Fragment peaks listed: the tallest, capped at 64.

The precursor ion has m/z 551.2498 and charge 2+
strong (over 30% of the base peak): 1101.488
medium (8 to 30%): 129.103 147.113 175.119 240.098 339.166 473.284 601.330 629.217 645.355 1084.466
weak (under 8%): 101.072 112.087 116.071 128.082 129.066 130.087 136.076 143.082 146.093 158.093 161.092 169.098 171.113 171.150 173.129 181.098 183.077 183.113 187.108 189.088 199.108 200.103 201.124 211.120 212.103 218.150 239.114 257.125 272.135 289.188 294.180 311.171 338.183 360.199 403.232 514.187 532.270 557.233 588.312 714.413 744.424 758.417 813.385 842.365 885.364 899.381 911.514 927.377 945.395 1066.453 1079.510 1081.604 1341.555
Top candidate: AQYEDIANR and a sodium ion in place of a proton (+21.982 Da), position not fixed by the fragments
Posterior probability: 90%
Assigned peaks:
imm(Q)	101.072
imm(R-NH3)	112.087
imm(Y)	136.076
y1-NH3	158.093
y1	175.119
b2-NH3	183.077
b2	200.103
y2-NH3	272.135
y3	360.199
y4	473.284
b4	514.187
y5	588.312
b5	629.217
y7-NH3	885.364
b8	927.377
precursor	1101.488

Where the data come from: Sample source (organism): Homo sapiens. Protease for the digest: trypsin. Source instrument: Q Exactive. Peaks come from MaxQuant's processed lists, in which most multiply charged fragments are given as 1+.